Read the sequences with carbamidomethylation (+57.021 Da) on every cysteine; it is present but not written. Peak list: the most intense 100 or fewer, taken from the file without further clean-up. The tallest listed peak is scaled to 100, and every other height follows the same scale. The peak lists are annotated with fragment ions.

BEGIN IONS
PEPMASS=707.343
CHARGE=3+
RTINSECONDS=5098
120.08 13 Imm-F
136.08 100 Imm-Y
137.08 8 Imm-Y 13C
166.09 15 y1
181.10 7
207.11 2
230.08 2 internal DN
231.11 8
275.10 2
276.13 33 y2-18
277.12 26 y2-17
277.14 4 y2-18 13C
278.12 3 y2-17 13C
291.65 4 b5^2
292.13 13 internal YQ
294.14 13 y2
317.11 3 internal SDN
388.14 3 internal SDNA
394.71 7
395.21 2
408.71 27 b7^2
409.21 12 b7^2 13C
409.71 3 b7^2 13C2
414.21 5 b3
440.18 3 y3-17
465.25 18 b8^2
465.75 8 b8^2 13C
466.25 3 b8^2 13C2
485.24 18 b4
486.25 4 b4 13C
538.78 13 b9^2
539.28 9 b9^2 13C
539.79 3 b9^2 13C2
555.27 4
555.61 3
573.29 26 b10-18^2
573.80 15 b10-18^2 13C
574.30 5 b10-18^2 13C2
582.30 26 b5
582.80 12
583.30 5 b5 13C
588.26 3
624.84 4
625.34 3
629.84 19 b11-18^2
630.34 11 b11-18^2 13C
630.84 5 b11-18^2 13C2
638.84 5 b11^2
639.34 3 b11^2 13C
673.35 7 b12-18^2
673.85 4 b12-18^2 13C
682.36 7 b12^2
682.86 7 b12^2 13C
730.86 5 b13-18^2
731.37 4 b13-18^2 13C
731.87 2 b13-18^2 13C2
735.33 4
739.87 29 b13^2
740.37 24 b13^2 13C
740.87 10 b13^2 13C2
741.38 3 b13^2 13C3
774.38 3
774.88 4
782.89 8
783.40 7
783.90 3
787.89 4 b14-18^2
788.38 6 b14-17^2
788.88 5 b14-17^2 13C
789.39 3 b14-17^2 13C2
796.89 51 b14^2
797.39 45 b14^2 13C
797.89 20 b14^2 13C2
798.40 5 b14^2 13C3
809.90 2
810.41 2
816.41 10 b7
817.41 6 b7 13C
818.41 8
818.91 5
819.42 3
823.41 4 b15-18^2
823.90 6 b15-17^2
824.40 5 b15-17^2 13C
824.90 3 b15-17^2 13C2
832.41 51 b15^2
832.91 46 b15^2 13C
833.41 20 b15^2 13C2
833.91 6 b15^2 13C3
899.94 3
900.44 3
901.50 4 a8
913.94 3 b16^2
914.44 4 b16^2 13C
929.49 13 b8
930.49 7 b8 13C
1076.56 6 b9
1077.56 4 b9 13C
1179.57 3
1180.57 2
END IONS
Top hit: RQEAPPHIFSISDNAYQF, 99%
Mods: none | Share of listed intensity explained: 89% | Bond coverage: 13 of 17 | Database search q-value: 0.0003

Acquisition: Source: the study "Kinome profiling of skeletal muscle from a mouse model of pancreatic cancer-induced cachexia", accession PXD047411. The specimen is from Mus musculus. Proteolytic enzyme: trypsin. Fragmentation: HCD; instrument: Q Exactive HF.